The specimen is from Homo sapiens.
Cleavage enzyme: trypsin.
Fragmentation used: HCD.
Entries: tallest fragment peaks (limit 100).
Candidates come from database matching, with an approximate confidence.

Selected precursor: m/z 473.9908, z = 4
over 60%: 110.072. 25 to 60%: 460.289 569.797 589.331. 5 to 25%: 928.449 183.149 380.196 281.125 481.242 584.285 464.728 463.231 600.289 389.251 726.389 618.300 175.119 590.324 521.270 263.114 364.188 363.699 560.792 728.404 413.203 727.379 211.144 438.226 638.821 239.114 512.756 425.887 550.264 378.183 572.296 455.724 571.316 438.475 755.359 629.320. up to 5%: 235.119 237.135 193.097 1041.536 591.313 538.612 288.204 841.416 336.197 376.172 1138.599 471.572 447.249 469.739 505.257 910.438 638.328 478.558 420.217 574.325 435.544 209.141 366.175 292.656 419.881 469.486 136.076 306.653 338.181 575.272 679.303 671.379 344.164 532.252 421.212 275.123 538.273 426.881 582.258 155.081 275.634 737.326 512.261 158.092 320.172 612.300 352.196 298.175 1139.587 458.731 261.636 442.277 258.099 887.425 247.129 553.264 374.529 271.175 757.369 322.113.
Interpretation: (+42.01)-THVTHHPISDHEATLR
Confidence in the match: 0.50
Other contenders: (+42.01)-THVTHHPLSDHEATLR, probability 0.50
The I/L forms fit the peaks equally well.
Neutral mass: 1891.934 Da
Explained peaks (best match):
110.072 imm H
158.092 y1-NH3
175.119 y1
183.149 PI-CO internal
209.141 HV-CO internal
211.144 PI internal
235.119 HP internal
237.135 HV internal
239.114 TH internal
247.129 HH-CO internal
263.114 b2-H2O
271.175 y2-NH3
275.123 HH internal
281.125 b2
288.204 y2
298.175 PIS internal
320.172 HVT-H2O internal
338.181 HVT internal
352.196 a3
363.699 y6++
376.172 THH internal
378.183 b6++
380.196 b3
389.251 y3
413.203 PISD internal
421.212 y7++
425.887 y11+++
435.544 b11+++
438.226 y15++++
438.475 y15++++ M+1
442.277 y4-H2O
455.724 y8-H2O++
460.289 y4
463.231 b4-H2O
464.728 y8++
469.486 precursor-H2O++++
469.739 precursor-H2O++++ M+1
471.572 y12+++
478.558 b12+++
481.242 b4
505.257 y13+++
512.261 y9-H2O++
512.756 y9-NH3++
521.270 y9++
538.273 y14+++
538.612 y14+++ M+1
550.264 PISDH internal
560.792 y10-H2O++
569.797 y10++
571.316 y5-H2O
575.272 b10-H2O++
584.285 b10++
589.331 y5
600.289 b5-H2O
618.300 b5
629.320 y11-H2O++
638.328 y11++
679.303 PISDHE internal
726.389 y6
755.359 b6
841.416 y7
910.438 y8-H2O
928.449 y8
1041.536 y9